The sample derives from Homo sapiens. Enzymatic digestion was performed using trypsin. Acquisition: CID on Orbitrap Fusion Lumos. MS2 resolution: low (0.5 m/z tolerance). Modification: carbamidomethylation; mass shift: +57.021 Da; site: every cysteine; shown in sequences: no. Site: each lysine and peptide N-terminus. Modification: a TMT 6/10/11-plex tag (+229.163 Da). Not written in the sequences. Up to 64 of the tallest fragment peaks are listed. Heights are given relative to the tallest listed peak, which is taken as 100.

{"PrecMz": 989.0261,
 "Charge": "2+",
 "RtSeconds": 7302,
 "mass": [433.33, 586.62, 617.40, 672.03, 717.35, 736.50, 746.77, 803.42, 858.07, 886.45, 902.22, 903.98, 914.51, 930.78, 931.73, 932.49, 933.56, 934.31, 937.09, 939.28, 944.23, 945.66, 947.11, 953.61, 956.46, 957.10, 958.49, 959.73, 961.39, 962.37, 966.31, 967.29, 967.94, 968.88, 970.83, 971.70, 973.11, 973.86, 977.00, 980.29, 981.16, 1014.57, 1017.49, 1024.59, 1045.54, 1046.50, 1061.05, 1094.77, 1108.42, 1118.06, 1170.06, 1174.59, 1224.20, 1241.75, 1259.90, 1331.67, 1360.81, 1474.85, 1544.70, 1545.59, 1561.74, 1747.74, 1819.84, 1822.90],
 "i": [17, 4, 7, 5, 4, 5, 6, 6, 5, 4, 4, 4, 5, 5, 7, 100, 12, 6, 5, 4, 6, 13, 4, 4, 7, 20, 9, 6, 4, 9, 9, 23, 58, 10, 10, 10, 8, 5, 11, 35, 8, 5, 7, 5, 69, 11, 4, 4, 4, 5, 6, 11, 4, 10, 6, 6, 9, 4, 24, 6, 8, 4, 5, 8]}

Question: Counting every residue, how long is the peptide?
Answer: 13 residues.

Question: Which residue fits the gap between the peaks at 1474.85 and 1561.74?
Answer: Taking the difference yields 86.89, in agreement with serine (S), residue mass 87.03.

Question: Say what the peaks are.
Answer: y_2 +GK 433.33, y_5 +STD 736.50, y_9 1174.59, y_10 +W 1360.81, y_11 +N 1474.85, y_12 +S 1561.74, b_3 +WSN 617.40, b_4 +W 803.42, b_8 1241.75, b_11 +STD 1544.70, a_6 1017.49, y_7 or b_5 932.49, y_8 or b_6 1045.54, parent-H2O^2 980.29, b_11 M+1 1545.59

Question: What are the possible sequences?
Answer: WSNWEIPVSTDGK
Confidence: 99%

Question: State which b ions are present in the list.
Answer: b3, b4, b8 and b11.

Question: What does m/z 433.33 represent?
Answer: The signal at m/z 433.33 is annotated y_2: the last 2 residues (GK), charge 1+.

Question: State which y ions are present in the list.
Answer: y2, y5, y9, y10, y11 and y12.